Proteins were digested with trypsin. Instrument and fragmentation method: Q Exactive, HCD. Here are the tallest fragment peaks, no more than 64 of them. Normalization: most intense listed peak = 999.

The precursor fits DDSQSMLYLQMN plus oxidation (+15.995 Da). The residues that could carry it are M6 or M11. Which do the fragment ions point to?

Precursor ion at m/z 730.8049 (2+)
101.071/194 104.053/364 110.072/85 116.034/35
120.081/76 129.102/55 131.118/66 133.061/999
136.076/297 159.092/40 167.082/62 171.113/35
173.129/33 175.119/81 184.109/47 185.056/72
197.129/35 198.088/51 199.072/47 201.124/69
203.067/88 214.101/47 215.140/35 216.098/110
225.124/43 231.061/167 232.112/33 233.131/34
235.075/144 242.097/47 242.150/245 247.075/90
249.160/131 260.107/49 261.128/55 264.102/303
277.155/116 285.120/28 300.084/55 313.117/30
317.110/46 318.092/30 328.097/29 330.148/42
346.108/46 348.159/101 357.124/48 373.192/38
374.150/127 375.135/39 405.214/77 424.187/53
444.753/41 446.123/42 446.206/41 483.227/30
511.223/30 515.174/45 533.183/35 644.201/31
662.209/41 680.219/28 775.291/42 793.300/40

The residue carrying it is M6: DDSQSM[Oxidation]LYLQMN. y(2) at 264.102, b(6) at 680.219 and b(7) at 793.300 will fit M6 but will not fit M11.

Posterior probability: 0.99
Fragment ions:
- y(1), 133.061
- y(2), 264.102
- b(2), 231.061
- b(3), 318.092
- b(5), 533.183
- b(6), 680.219
- b(7), 793.300
- y(1)-NH3, 116.034
- y(2)-NH3, 247.075
- y(3)-H2O, 374.150
- y(3)-NH3, 375.135
- b(3)-H2O, 300.084
- b(5)-H2O, 515.174
- b(6)-H2O, 662.209
- b(7)-H2O, 775.291
- a(2), 203.067
- int. SQ-H2O, 198.088
- int. SQ, 216.098
- int. QM-CO, 232.112
- int. M[Oxidation]L-CO, 233.131
- int. SM[Oxidation], 235.075
- int. LQ, 242.150
- int. LY-CO, 249.160
- int. QM, 260.107
- int. M[Oxidation]L, 261.128
- int. LY, 277.155
- int. SM[Oxidation]L-H2O, 330.148
- int. SM[Oxidation]L, 348.159
- int. LQM, 373.192
- int. YLQ, 405.214
- int. M[Oxidation]LY, 424.187
- int. SM[Oxidation]LY, 511.223
- imm(Q), 101.071
- imm(M), 104.053
- imm(Y), 136.076